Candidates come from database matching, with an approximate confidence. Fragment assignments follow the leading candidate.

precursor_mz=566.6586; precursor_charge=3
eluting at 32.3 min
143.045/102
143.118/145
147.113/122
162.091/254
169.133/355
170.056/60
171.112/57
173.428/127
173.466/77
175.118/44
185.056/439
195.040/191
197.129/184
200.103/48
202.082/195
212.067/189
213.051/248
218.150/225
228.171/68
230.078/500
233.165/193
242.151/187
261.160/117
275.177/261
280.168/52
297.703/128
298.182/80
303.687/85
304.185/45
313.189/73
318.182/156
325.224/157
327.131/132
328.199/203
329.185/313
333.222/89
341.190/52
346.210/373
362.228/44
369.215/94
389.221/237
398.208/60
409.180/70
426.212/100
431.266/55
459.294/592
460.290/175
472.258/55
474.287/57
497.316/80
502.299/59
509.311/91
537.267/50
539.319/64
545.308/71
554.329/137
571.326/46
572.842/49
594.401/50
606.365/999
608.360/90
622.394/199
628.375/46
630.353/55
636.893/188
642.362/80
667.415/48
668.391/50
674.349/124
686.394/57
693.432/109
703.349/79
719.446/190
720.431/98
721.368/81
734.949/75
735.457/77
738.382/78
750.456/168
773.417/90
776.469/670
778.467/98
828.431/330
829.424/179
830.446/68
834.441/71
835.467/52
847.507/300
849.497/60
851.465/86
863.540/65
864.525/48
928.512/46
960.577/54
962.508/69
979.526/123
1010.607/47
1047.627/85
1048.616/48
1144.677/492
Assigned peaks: 147.11 y1, 218.15 y2, 346.21 y3, 459.29 y4, 606.37 y5, 303.69 y5++, 719.45 y6, 776.47 y7, 847.51 y8, 1047.63 y10, 1144.68 y11, 572.84 y11++, 636.89 y12++, 734.95 y14++, 230.08 b2, 327.13 b3, 738.38 b7, 851.47 b8, 979.53 b10, 328.20 y3-H2O, 329.19 y3-NH3, 628.38 y12-NH3++, 212.07 b2-H2O, 213.05 b2-NH3, 537.27 b5-NH3, 834.44 b8-NH3, 202.08 a2, 143.12 internal-GL-CO, 169.13 internal-PV-CO, 171.11 internal-GL, 197.13 internal-PV, 200.10 internal-QA, 228.17 internal-VK, 233.17 internal-LF-CO, 242.15 internal-IQ, 261.16 internal-LF, 313.19 internal-KPS, 318.18 internal-GLF, 325.22 internal-PVK, 369.22 internal-PSLA, 389.22 internal-FIQ, 431.27 internal-GLFI, 509.31 internal-PVKPS, 539.32 internal-PSLAGL, 622.39 internal-PVKPSL, 735.46 y14++ isotope
Possible sequences:
#1 DNPVKPSLAGLFIQAK - 0.99
Mods: none | Mass error: +1.6 ppm | Bonds covered: 14 of 15

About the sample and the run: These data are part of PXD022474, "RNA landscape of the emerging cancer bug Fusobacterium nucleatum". Species sampled: Fusobacterium nucleatum subsp. nucleatum ATCC 23726. The study maps the RNA landscape of Fusobacterium nucleatum and tests the regulatory sRNA FoxI by proteomics. Total protein or outer membrane fractions were analysed from bacteria carrying an empty vector, a FoxI overexpression plasmid, or a plasmid expressing the mutant FoxI-3C, with a gel region of interest analysed. Sample conditions: strain: ATCC 23726. Digest: trypsin. Mass spectrometer Orbitrap Fusion, fragmentation HCD.